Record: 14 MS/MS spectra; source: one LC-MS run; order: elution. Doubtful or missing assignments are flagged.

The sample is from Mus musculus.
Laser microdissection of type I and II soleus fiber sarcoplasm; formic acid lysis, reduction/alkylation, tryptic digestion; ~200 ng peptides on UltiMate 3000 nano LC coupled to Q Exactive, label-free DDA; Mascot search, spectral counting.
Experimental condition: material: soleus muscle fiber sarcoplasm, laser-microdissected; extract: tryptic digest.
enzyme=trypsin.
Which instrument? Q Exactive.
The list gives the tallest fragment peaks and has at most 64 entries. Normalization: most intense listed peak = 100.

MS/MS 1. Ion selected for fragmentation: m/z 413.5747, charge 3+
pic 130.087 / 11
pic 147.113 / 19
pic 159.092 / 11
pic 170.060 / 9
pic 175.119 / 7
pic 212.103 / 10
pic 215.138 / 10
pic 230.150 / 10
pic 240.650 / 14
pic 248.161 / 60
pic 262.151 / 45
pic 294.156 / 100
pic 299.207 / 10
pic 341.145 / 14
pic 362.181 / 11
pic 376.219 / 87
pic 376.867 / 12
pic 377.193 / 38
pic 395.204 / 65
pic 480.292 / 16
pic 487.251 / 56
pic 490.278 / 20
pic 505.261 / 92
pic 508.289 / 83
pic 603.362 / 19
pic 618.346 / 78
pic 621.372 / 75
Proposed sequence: K[Formyl]HTLIIEGATK - 80%; or [Formyl]-KHTLIIEGATK - 10%
Identified fragments for the leading candidate:
pic 130.087 / 11 y1-NH3
pic 147.113 / 19 y1
pic 159.092 / 11 unknown
pic 170.060 / 9 unknown
pic 175.119 / 7 unknown
pic 212.103 / 10 unknown
pic 215.138 / 10 internal TL
pic 230.150 / 10 y2-H2O
pic 240.650 / 14 unknown
pic 248.161 / 60 y2
pic 262.151 / 45 unknown
pic 294.156 / 100 b2
pic 299.207 / 10 unknown
pic 341.145 / 14 unknown
pic 362.181 / 11 unknown
pic 376.219 / 87 y4
pic 376.867 / 12 unknown
pic 377.193 / 38 b3-H2O
pic 395.204 / 65 b3
pic 480.292 / 16 a4
pic 487.251 / 56 y5-H2O
pic 490.278 / 20 b4-H2O
pic 505.261 / 92 y5
pic 508.289 / 83 b4
pic 603.362 / 19 b5-H2O
pic 618.346 / 78 y6
pic 621.372 / 75 b5

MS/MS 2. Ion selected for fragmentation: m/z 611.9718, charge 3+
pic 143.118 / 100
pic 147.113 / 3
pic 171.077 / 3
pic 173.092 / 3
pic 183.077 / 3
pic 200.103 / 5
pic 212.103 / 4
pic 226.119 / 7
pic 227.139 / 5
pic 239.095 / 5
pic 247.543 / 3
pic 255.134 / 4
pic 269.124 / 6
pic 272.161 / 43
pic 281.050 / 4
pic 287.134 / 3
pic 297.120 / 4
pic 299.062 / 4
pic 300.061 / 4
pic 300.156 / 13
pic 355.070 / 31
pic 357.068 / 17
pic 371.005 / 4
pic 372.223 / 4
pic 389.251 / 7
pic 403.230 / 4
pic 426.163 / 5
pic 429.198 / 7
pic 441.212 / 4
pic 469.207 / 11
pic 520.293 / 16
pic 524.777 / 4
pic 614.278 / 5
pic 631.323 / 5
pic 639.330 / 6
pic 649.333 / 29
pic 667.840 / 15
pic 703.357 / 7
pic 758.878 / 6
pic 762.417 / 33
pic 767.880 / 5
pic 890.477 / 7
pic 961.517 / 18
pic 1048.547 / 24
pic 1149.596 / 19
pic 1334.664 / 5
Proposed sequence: [Carbamidomethyl]-LEEAGGATSAQIEMNKK - 65%; or LE[Carbamidomethyl]EAGGATSAQIEMNKK - 5%; or another sequence or form - 30%
Identified fragments for the leading candidate:
pic 143.118 / 100 a1
pic 147.113 / 3 y1
pic 171.077 / 3 unknown
pic 173.092 / 3 internal AT
pic 183.077 / 3 unknown
pic 200.103 / 5 internal AQ
pic 212.103 / 4 unknown
pic 226.119 / 7 unknown
pic 227.139 / 5 unknown
pic 239.095 / 5 unknown
pic 247.543 / 3 unknown
pic 255.134 / 4 unknown
pic 269.124 / 6 internal SAQ-H2O
pic 272.161 / 43 a2
pic 281.050 / 4 unknown
pic 287.134 / 3 internal SAQ
pic 297.120 / 4 unknown
pic 299.062 / 4 unknown
pic 300.061 / 4 unknown
pic 300.156 / 13 b2
pic 355.070 / 31 unknown
pic 357.068 / 17 unknown
pic 371.005 / 4 unknown
pic 372.223 / 4 y3-NH3
pic 389.251 / 7 y3
pic 403.230 / 4 unknown
pic 426.163 / 5 unknown
pic 429.198 / 7 b3
pic 441.212 / 4 unknown
pic 469.207 / 11 unknown
pic 520.293 / 16 y4
pic 524.777 / 4 y9(2+)
pic 614.278 / 5 b6
pic 631.323 / 5 y5-H2O
pic 639.330 / 6 y12(2+)
pic 649.333 / 29 y5
pic 667.840 / 15 y13(2+)
pic 703.357 / 7 y14(2+)
pic 758.878 / 6 y15-H2O(2+)
pic 762.417 / 33 y6
pic 767.880 / 5 y15(2+)
pic 890.477 / 7 y7
pic 961.517 / 18 y8
pic 1048.547 / 24 y9
pic 1149.596 / 19 y10
pic 1334.664 / 5 y13

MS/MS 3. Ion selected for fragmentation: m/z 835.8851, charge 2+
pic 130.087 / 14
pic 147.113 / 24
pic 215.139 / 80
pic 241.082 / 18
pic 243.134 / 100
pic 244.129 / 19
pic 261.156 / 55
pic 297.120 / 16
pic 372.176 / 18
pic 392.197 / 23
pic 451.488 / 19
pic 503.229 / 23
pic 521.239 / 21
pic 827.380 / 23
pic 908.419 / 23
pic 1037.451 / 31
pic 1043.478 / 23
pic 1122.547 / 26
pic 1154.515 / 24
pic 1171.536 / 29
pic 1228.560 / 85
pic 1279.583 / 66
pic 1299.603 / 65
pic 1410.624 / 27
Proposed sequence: no peptide assigned

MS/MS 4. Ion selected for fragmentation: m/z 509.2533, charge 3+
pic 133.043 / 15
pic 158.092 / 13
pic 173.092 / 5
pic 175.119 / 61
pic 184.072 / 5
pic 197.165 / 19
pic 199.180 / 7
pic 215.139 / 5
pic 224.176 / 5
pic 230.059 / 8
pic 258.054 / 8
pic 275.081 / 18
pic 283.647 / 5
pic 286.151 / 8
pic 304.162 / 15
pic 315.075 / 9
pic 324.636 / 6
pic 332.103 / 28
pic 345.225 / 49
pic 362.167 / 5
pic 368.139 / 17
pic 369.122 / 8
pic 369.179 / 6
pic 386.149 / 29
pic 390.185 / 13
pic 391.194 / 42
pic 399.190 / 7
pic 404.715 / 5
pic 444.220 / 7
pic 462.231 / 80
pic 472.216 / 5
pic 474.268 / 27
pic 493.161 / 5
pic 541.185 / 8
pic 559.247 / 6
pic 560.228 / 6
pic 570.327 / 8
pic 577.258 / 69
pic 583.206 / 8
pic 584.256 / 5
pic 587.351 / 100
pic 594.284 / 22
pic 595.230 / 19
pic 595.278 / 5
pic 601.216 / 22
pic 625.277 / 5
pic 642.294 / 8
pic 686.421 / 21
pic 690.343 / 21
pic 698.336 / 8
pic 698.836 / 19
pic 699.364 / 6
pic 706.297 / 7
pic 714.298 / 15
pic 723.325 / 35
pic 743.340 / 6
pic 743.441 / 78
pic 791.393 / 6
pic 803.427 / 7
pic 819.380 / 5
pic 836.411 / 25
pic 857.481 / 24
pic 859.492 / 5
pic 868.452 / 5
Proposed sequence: KIAEQELLDASER and an aluminium ion in place of three protons (+23.958 Da), position not fixed by the fragments - 90%
Identified fragments:
pic 133.043 / 15 unknown
pic 158.092 / 13 y1-NH3
pic 173.092 / 5 unknown
pic 175.119 / 61 y1
pic 184.072 / 5 unknown
pic 197.165 / 19 unknown
pic 199.180 / 7 unknown
pic 215.139 / 5 unknown
pic 224.176 / 5 b2-H2O
pic 230.059 / 8 unknown
pic 258.054 / 8 unknown
pic 275.081 / 18 unknown
pic 283.647 / 5 unknown
pic 286.151 / 8 y2-H2O
pic 304.162 / 15 y2
pic 315.075 / 9 unknown
pic 324.636 / 6 unknown
pic 332.103 / 28 unknown
pic 345.225 / 49 unknown
pic 362.167 / 5 b6(2+)
pic 368.139 / 17 unknown
pic 369.122 / 8 unknown
pic 369.179 / 6 unknown
pic 386.149 / 29 unknown
pic 390.185 / 13 unknown
pic 391.194 / 42 y3
pic 399.190 / 7 unknown
pic 404.715 / 5 unknown
pic 444.220 / 7 y4-H2O
pic 462.231 / 80 y4
pic 472.216 / 5 unknown
pic 474.268 / 27 unknown
pic 493.161 / 5 unknown
pic 541.185 / 8 unknown
pic 559.247 / 6 y5-H2O
pic 560.228 / 6 y5-NH3
pic 570.327 / 8 unknown
pic 577.258 / 69 y5
pic 583.206 / 8 unknown
pic 584.256 / 5 unknown
pic 587.351 / 100 unknown
pic 594.284 / 22 b5
pic 595.230 / 19 unknown
pic 595.278 / 5 unknown
pic 601.216 / 22 unknown
pic 625.277 / 5 unknown
pic 642.294 / 8 unknown
pic 686.421 / 21 unknown
pic 690.343 / 21 y6
pic 698.336 / 8 unknown
pic 698.836 / 19 unknown
pic 699.364 / 6 unknown
pic 706.297 / 7 b6-NH3
pic 714.298 / 15 unknown
pic 723.325 / 35 b6
pic 743.340 / 6 unknown
pic 743.441 / 78 unknown
pic 791.393 / 6 unknown
pic 803.427 / 7 y7
pic 819.380 / 5 b7-NH3
pic 836.411 / 25 b7
pic 857.481 / 24 unknown
pic 859.492 / 5 unknown
pic 868.452 / 5 unknown

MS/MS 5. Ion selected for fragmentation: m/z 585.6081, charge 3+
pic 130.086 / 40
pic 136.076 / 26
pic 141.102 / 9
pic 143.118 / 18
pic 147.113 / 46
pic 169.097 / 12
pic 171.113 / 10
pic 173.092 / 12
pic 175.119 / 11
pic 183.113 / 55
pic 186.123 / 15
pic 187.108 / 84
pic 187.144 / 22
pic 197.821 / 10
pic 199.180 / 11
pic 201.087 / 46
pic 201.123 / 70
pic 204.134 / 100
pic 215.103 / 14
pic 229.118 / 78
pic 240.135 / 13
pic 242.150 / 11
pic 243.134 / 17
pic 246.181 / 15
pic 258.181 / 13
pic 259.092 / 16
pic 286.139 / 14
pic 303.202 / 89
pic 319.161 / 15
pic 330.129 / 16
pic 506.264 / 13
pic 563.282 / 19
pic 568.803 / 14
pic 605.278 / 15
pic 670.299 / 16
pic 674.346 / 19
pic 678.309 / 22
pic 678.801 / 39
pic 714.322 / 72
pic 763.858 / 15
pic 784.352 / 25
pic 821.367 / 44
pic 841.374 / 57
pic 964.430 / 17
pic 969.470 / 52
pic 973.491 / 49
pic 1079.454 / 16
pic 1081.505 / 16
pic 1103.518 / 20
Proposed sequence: IDVAEEEKYDMEVK[Carbamidomethyl] - 35%; or IDVAEEEKYD[Carbamidomethyl]MEVK - 15%; or IDVAEEEKYDME[Carbamidomethyl]VK - 10%; or IDVAEEEKYDM[Carbamidomethyl]EVK - 10%; or another sequence or form - 30%
Identified fragments for the leading candidate:
pic 130.086 / 40 unknown
pic 136.076 / 26 imm. Y
pic 141.102 / 9 unknown
pic 143.118 / 18 internal VA-CO
pic 147.113 / 46 unknown
pic 169.097 / 12 unknown
pic 171.113 / 10 internal VA
pic 173.092 / 12 internal AE-CO
pic 175.119 / 11 unknown
pic 183.113 / 55 unknown
pic 186.123 / 15 y1-H2O
pic 187.108 / 84 y1-NH3
pic 187.144 / 22 unknown
pic 197.821 / 10 unknown
pic 199.180 / 11 unknown
pic 201.087 / 46 internal AE
pic 201.123 / 70 a2
pic 204.134 / 100 y1
pic 215.103 / 14 internal DV
pic 229.118 / 78 b2
pic 240.135 / 13 unknown
pic 242.150 / 11 unknown
pic 243.134 / 17 unknown
pic 246.181 / 15 unknown
pic 258.181 / 13 unknown
pic 259.092 / 16 internal EE
pic 286.139 / 14 internal DVA
pic 303.202 / 89 y2
pic 319.161 / 15 unknown
pic 330.129 / 16 internal AEE
pic 506.264 / 13 unknown
pic 563.282 / 19 y4
pic 568.803 / 14 unknown
pic 605.278 / 15 y9-H2O(2+)
pic 670.299 / 16 unknown
pic 674.346 / 19 unknown
pic 678.309 / 22 y5
pic 678.801 / 39 y10(2+)
pic 714.322 / 72 y11(2+)
pic 763.858 / 15 y12(2+)
pic 784.352 / 25 unknown
pic 821.367 / 44 y13(2+)
pic 841.374 / 57 y6
pic 964.430 / 17 unknown
pic 969.470 / 52 y7
pic 973.491 / 49 unknown
pic 1079.454 / 16 unknown
pic 1081.505 / 16 unknown
pic 1103.518 / 20 unknown

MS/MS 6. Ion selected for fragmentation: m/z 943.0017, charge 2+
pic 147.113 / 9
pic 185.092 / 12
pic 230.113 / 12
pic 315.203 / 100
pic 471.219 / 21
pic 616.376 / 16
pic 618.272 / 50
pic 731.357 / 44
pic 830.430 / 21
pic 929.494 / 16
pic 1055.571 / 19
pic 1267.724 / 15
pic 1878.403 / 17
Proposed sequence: [Carbamidomethyl]-ATSTAELVVQGEEVVPAK - 40%; or another sequence or form - 60%
Identified fragments:
pic 147.113 / 9 y1
pic 185.092 / 12 unknown
pic 230.113 / 12 b2
pic 315.203 / 100 y3
pic 471.219 / 21 b5-H2O
pic 616.376 / 16 unknown
pic 618.272 / 50 b6
pic 731.357 / 44 b7
pic 830.430 / 21 b8
pic 929.494 / 16 b9
pic 1055.571 / 19 y10
pic 1267.724 / 15 y12
pic 1878.403 / 17 unknown

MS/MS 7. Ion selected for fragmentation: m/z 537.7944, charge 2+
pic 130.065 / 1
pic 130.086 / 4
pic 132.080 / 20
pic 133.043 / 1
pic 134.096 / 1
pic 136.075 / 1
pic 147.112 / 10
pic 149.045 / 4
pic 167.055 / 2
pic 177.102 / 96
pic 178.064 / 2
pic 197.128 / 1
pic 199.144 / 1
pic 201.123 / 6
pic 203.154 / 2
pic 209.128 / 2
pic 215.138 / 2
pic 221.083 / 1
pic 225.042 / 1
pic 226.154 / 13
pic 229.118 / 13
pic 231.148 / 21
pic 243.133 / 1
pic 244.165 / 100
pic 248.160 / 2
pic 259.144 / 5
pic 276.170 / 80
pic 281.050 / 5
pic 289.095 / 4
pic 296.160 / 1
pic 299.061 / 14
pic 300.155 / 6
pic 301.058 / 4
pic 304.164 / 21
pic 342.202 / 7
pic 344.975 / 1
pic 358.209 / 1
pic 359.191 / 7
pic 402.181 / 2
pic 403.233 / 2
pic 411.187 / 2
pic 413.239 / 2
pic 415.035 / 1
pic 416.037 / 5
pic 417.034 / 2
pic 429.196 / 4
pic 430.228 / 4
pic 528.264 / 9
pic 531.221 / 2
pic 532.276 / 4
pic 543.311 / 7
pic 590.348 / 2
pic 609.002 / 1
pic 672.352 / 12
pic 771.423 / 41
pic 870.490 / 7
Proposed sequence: [Carbamidomethyl]-FVVELADPK - 90%
Mods: carbamidomethylation on the N-terminus | Cleavages seen: 8 of 8 | Order not fixed by the main ion series: none
Identified fragments:
pic 130.065 / 1 unknown
pic 130.086 / 4 y1-NH3
pic 132.080 / 20 unknown
pic 133.043 / 1 unknown
pic 134.096 / 1 unknown
pic 136.075 / 1 unknown
pic 147.112 / 10 y1
pic 149.045 / 4 unknown
pic 167.055 / 2 unknown
pic 177.102 / 96 a1
pic 178.064 / 2 unknown
pic 197.128 / 1 unknown
pic 199.144 / 1 internal VV
pic 201.123 / 6 internal VE-CO
pic 203.154 / 2 unknown
pic 209.128 / 2 unknown
pic 215.138 / 2 internal EL-CO
pic 221.083 / 1 unknown
pic 225.042 / 1 unknown
pic 226.154 / 13 y2-H2O
pic 229.118 / 13 internal VE
pic 231.148 / 21 unknown
pic 243.133 / 1 internal EL
pic 244.165 / 100 y2
pic 248.160 / 2 unknown
pic 259.144 / 5 unknown
pic 276.170 / 80 a2
pic 281.050 / 5 unknown
pic 289.095 / 4 unknown
pic 296.160 / 1 unknown
pic 299.061 / 14 unknown
pic 300.155 / 6 internal LAD
pic 301.058 / 4 unknown
pic 304.164 / 21 b2
pic 342.202 / 7 internal VEL
pic 344.975 / 1 unknown
pic 358.209 / 1 unknown
pic 359.191 / 7 y3
pic 402.181 / 2 unknown
pic 403.233 / 2 b3
pic 411.187 / 2 unknown
pic 413.239 / 2 internal VELA
pic 415.035 / 1 unknown
pic 416.037 / 5 unknown
pic 417.034 / 2 unknown
pic 429.196 / 4 internal ELAD
pic 430.228 / 4 y4
pic 528.264 / 9 unknown
pic 531.221 / 2 unknown
pic 532.276 / 4 b4
pic 543.311 / 7 y5
pic 590.348 / 2 unknown
pic 609.002 / 1 unknown
pic 672.352 / 12 y6
pic 771.423 / 41 y7
pic 870.490 / 7 y8

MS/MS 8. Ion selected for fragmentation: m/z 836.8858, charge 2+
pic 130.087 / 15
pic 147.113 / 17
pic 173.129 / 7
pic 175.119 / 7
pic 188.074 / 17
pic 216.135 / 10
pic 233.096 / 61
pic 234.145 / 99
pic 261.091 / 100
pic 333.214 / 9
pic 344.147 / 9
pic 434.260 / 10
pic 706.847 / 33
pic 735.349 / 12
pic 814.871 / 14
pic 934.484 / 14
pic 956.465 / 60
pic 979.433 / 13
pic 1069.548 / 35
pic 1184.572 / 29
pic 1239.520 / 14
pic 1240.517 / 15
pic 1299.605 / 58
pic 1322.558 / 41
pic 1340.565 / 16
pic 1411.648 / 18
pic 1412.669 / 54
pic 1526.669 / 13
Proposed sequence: MEIDDLASNVETVSK, carrying a sodium ion in place of a proton (+21.982 Da) at an undetermined site - 90%
Identified fragments:
pic 130.087 / 15 y1-NH3
pic 147.113 / 17 y1
pic 173.129 / 7 unknown
pic 175.119 / 7 unknown
pic 188.074 / 17 unknown
pic 216.135 / 10 y2-H2O
pic 233.096 / 61 a2
pic 234.145 / 99 y2
pic 261.091 / 100 b2
pic 333.214 / 9 y3
pic 344.147 / 9 internal IDD
pic 434.260 / 10 y4
pic 706.847 / 33 y13(2+)
pic 735.349 / 12 unknown
pic 814.871 / 14 unknown
pic 934.484 / 14 unknown
pic 956.465 / 60 y9
pic 979.433 / 13 unknown
pic 1069.548 / 35 y10
pic 1184.572 / 29 y11
pic 1239.520 / 14 b11
pic 1240.517 / 15 b11+i
pic 1299.605 / 58 y12
pic 1322.558 / 41 b12-H2O
pic 1340.565 / 16 b12
pic 1411.648 / 18 unknown
pic 1412.669 / 54 unknown
pic 1526.669 / 13 b14

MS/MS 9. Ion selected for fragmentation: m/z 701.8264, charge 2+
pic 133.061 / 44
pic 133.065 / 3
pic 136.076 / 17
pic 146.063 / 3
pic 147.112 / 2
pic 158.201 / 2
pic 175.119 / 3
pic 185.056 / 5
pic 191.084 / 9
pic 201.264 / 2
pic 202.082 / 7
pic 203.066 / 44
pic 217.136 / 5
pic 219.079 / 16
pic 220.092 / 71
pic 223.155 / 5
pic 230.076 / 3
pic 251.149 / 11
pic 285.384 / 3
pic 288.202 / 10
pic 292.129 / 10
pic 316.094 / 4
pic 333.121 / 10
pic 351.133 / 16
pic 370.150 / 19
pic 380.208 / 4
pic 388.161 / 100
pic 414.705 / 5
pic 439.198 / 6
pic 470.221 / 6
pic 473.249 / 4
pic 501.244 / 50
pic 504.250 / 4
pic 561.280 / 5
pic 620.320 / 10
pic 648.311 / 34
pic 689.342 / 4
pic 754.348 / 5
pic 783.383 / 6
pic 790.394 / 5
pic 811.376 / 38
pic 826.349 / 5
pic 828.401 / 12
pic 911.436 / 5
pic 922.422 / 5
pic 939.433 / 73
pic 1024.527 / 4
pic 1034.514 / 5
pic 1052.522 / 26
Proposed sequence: SYHIFYQIMSN - 99%
Mods: none | Cleavages seen: 8 of 10 | Order not fixed by the main ion series: S1-H3
Identified fragments:
pic 133.061 / 44 y1
pic 133.065 / 3 unknown
pic 136.076 / 17 imm. Y
pic 146.063 / 3 unknown
pic 147.112 / 2 unknown
pic 158.201 / 2 unknown
pic 175.119 / 3 unknown
pic 185.056 / 5 unknown
pic 191.084 / 9 internal MS-CO
pic 201.264 / 2 unknown
pic 202.082 / 7 y2-H2O
pic 203.066 / 44 y2-NH3
pic 217.136 / 5 unknown
pic 219.079 / 16 internal MS
pic 220.092 / 71 y2
pic 223.155 / 5 internal HI-CO
pic 230.076 / 3 unknown
pic 251.149 / 11 internal HI
pic 285.384 / 3 unknown
pic 288.202 / 10 unknown
pic 292.129 / 10 internal YQ
pic 316.094 / 4 unknown
pic 333.121 / 10 y3-H2O
pic 351.133 / 16 y3
pic 370.150 / 19 b3-H2O
pic 380.208 / 4 unknown
pic 388.161 / 100 b3
pic 414.705 / 5 unknown
pic 439.198 / 6 internal FYQ
pic 470.221 / 6 b7(2+)
pic 473.249 / 4 a4
pic 501.244 / 50 b4
pic 504.250 / 4 unknown
pic 561.280 / 5 internal YHIF
pic 620.320 / 10 a5
pic 648.311 / 34 b5
pic 689.342 / 4 unknown
pic 754.348 / 5 unknown
pic 783.383 / 6 a6
pic 790.394 / 5 unknown
pic 811.376 / 38 b6
pic 826.349 / 5 unknown
pic 828.401 / 12 unknown
pic 911.436 / 5 a7
pic 922.422 / 5 unknown
pic 939.433 / 73 b7
pic 1024.527 / 4 a8
pic 1034.514 / 5 b8-H2O
pic 1052.522 / 26 b8

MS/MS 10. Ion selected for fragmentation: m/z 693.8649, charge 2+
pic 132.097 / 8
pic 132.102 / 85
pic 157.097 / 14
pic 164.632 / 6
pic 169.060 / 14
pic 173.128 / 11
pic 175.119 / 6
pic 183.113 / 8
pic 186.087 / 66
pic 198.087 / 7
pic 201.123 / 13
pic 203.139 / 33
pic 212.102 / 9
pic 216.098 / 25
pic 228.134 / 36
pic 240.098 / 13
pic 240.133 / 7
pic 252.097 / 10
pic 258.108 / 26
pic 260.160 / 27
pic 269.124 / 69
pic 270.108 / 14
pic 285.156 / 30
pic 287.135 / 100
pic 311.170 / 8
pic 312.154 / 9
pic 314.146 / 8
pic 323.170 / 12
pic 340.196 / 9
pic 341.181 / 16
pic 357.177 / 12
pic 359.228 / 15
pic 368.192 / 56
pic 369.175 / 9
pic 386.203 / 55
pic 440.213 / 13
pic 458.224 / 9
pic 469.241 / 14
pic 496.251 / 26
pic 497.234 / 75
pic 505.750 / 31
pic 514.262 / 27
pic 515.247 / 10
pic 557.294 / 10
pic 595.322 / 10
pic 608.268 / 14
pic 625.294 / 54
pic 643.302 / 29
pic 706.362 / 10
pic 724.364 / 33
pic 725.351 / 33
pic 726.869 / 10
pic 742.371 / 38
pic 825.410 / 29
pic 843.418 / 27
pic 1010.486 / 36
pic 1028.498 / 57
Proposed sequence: GQTVEQVTNAVGAL - 99%
Mods: none | Cleavages seen: 11 of 13 | Order not fixed by the main ion series: G1-Q2, N9-A10
Identified fragments:
pic 132.097 / 8 unknown
pic 132.102 / 85 y1
pic 157.097 / 14 internal VG
pic 164.632 / 6 unknown
pic 169.060 / 14 b2-NH3
pic 173.128 / 11 internal TV-CO
pic 175.119 / 6 unknown
pic 183.113 / 8 internal TV-H2O
pic 186.087 / 66 b2
pic 198.087 / 7 internal TN-H2O
pic 201.123 / 13 internal TV
pic 203.139 / 33 y2
pic 212.102 / 9 unknown
pic 216.098 / 25 internal TN
pic 228.134 / 36 internal QV
pic 240.098 / 13 internal EQ-H2O
pic 240.133 / 7 unknown
pic 252.097 / 10 unknown
pic 258.108 / 26 internal EQ
pic 260.160 / 27 y3
pic 269.124 / 69 b3-H2O
pic 270.108 / 14 b3-NH3
pic 285.156 / 30 internal NAV
pic 287.135 / 100 b3
pic 311.170 / 8 unknown
pic 312.154 / 9 unknown
pic 314.146 / 8 unknown
pic 323.170 / 12 unknown
pic 340.196 / 9 unknown
pic 341.181 / 16 unknown
pic 357.177 / 12 internal VEQ
pic 359.228 / 15 y4
pic 368.192 / 56 b4-H2O
pic 369.175 / 9 b4-NH3
pic 386.203 / 55 b4
pic 440.213 / 13 unknown
pic 458.224 / 9 internal QTVE
pic 469.241 / 14 unknown
pic 496.251 / 26 unknown
pic 497.234 / 75 b5-H2O
pic 505.750 / 31 unknown
pic 514.262 / 27 unknown
pic 515.247 / 10 b5
pic 557.294 / 10 unknown
pic 595.322 / 10 unknown
pic 608.268 / 14 unknown
pic 625.294 / 54 b6-H2O
pic 643.302 / 29 b6
pic 706.362 / 10 unknown
pic 724.364 / 33 b7-H2O
pic 725.351 / 33 b7-NH3
pic 726.869 / 10 unknown
pic 742.371 / 38 b7
pic 825.410 / 29 b8-H2O
pic 843.418 / 27 b8
pic 1010.486 / 36 b10-H2O
pic 1028.498 / 57 b10

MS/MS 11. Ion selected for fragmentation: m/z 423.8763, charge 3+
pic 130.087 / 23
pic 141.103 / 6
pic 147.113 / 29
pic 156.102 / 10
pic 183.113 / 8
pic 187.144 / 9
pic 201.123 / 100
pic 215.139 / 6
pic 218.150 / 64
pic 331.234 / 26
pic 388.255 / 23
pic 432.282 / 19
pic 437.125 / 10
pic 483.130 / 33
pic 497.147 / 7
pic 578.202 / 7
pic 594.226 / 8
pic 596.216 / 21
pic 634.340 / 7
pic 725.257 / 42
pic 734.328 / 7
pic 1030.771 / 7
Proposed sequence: DIDDLELTLAK, carrying an aluminium ion in place of three protons (+23.958 Da) at an undetermined site - 90%
Identified fragments:
pic 130.087 / 23 y1-NH3
pic 141.103 / 6 unknown
pic 147.113 / 29 y1
pic 156.102 / 10 unknown
pic 183.113 / 8 unknown
pic 187.144 / 9 internal LT-CO
pic 201.123 / 100 y2-NH3
pic 215.139 / 6 internal LT
pic 218.150 / 64 y2
pic 331.234 / 26 y3
pic 388.255 / 23 unknown
pic 432.282 / 19 y4
pic 437.125 / 10 unknown
pic 483.130 / 33 b4
pic 497.147 / 7 unknown
pic 578.202 / 7 b5-H2O
pic 594.226 / 8 unknown
pic 596.216 / 21 b5
pic 634.340 / 7 unknown
pic 725.257 / 42 b6
pic 734.328 / 7 unknown
pic 1030.771 / 7 unknown

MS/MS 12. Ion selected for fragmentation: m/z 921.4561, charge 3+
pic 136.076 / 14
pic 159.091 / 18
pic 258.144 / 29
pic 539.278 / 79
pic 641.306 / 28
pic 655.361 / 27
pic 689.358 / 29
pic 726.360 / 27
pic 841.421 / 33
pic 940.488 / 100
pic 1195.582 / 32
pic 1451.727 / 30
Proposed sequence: [Carbamidomethyl]-VEAHFSLVHYAGTVDYNIAGWLDK - 35%; or another sequence or form - 65%
Identified fragments:
pic 136.076 / 14 imm. Y
pic 159.091 / 18 imm. W
pic 258.144 / 29 a2
pic 539.278 / 79 b9(2+)
pic 641.306 / 28 b5
pic 655.361 / 27 unknown
pic 689.358 / 29 y6
pic 726.360 / 27 y13(2+)
pic 841.421 / 33 b7
pic 940.488 / 100 b8
pic 1195.582 / 32 unknown
pic 1451.727 / 30 y13

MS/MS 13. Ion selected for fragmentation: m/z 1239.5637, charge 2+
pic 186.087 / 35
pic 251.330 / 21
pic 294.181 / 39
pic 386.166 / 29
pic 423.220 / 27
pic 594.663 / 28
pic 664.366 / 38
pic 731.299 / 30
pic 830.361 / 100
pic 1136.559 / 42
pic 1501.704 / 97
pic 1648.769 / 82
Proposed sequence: [Carbamidomethyl]-AGAEGSSNVFSMFDQTQIQEFK - 40%; or another sequence or form - 60%
Identified fragments:
pic 186.087 / 35 b2
pic 251.330 / 21 unknown
pic 294.181 / 39 y2
pic 386.166 / 29 b4
pic 423.220 / 27 y3
pic 594.663 / 28 unknown
pic 664.366 / 38 y5
pic 731.299 / 30 b8
pic 830.361 / 100 b9
pic 1136.559 / 42 y9
pic 1501.704 / 97 y12
pic 1648.769 / 82 y13

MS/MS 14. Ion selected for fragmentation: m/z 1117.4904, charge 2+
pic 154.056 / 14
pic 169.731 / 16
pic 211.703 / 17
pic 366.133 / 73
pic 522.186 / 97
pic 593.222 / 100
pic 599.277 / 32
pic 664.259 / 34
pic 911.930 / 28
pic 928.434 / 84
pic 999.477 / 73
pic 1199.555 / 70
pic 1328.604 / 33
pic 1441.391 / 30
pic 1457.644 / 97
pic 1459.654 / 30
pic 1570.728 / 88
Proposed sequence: C[Trioxidation]ELQAALEEAEASLEHEEGK - 20%; or C[Trioxidation]EIQAALEEAEASLEHEEGK - 20%; or another sequence or form - 60%
Identified fragments for the leading candidate:
pic 154.056 / 14 unknown
pic 169.731 / 16 unknown
pic 211.703 / 17 unknown
pic 366.133 / 73 a3
pic 522.186 / 97 b4
pic 593.222 / 100 b5
pic 599.277 / 32 y5
pic 664.259 / 34 b6
pic 911.930 / 28 y17-H2O(2+)
pic 928.434 / 84 y8
pic 999.477 / 73 y9
pic 1199.555 / 70 y11
pic 1328.604 / 33 y12
pic 1441.391 / 30 unknown
pic 1457.644 / 97 y13
pic 1459.654 / 30 unknown
pic 1570.728 / 88 y14